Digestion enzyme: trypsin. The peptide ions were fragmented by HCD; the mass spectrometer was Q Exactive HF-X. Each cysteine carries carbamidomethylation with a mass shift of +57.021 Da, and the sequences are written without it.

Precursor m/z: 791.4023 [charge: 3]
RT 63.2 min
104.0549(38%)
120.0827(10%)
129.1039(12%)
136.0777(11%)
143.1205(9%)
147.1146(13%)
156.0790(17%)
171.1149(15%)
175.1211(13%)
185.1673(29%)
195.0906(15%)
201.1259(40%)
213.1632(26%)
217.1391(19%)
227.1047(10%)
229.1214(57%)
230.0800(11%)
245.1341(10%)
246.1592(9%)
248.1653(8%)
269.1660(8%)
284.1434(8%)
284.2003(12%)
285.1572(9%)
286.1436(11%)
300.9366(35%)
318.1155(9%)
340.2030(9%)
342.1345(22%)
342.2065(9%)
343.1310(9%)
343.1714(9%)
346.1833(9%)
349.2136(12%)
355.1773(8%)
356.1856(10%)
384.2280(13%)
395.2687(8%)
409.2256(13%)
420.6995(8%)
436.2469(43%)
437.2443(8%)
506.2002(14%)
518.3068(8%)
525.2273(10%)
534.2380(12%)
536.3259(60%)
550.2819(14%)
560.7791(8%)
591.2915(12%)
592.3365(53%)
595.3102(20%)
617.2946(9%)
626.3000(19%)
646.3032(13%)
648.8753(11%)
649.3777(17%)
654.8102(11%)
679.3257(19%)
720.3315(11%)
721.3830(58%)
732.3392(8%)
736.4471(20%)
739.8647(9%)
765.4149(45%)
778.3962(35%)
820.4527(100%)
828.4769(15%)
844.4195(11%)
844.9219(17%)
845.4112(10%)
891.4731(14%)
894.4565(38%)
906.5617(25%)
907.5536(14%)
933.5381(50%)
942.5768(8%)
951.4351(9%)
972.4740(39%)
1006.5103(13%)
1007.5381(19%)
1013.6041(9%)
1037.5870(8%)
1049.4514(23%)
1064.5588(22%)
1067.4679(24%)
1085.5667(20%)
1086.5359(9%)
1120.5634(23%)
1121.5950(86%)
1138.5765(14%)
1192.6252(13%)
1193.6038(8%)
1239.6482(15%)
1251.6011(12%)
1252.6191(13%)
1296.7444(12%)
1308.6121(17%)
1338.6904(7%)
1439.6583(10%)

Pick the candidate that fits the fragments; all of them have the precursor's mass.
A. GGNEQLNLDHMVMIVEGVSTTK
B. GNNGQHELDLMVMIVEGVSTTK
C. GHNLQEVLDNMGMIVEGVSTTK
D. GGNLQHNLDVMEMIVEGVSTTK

Which one? C, GHNLQEVLDNMGMIVEGVSTTK.

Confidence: 0.99
Labelled peaks:
104.0549 M immonium
129.1039 y1-H2O+
147.1146 y1+
195.0906 b2+
248.1653 y2+
286.1436 internal-VEG
342.2065 internal-EVL
349.2136 y3+
436.2469 y4+
437.2443 b8-H2O++
550.2819 b5+
560.7791 b10++
592.3365 y6+
617.2946 b11-H2O++
626.3000 b11++
646.3032 b12-NH3++
654.8102 b12++
679.3257 b6+
720.3315 b13++
721.3830 y7+
778.3962 b7+
820.4527 y8+
891.4731 b8+
933.5381 y9+
1006.5103 b9+
1120.5634 b10+
1121.5950 y11+
1251.6011 b11+
1308.6121 b12+
1439.6583 b13+